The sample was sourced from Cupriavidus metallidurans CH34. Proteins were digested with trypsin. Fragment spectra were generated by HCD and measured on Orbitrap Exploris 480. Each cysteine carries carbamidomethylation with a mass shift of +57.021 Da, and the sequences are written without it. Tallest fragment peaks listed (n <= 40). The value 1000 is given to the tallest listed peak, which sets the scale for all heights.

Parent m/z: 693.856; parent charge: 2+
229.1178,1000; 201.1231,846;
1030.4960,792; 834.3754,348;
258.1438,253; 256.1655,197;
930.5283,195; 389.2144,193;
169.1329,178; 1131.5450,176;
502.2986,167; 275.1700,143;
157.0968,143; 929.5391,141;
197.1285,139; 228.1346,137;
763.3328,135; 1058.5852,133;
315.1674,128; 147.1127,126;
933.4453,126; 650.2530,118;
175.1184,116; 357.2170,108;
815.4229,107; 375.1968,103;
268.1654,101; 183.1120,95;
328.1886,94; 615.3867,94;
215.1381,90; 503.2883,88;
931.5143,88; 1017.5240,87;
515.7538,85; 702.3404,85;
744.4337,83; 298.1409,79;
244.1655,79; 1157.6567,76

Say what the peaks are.
y1 +R = 175.1184, y3 +AE = 375.1968, y5 +CD = 650.2530, y6 +L = 763.3328, y7 +A = 834.3754, y8 +V = 933.4453, y9 +P = 1030.4960, y9++ = 515.7538, y10 +T = 1131.5450, b2 +GV = 157.0968, b3 +V = 256.1655, b4 +T = 357.2170, PVA internal = 268.1654

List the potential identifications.
  GVVTPVALCDAER | secure, 99%

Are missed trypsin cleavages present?
Missed cleavages: none.

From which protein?
Ubiquinone/menaquinone biosynthesis C-methyltransferase UbiE (ubiE, Q1LRG9), residues 107 to 119.

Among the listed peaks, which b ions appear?
b2, b3 and b4.

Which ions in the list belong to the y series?
y1, y3, y5, y6, y7, y8, y9 and y10.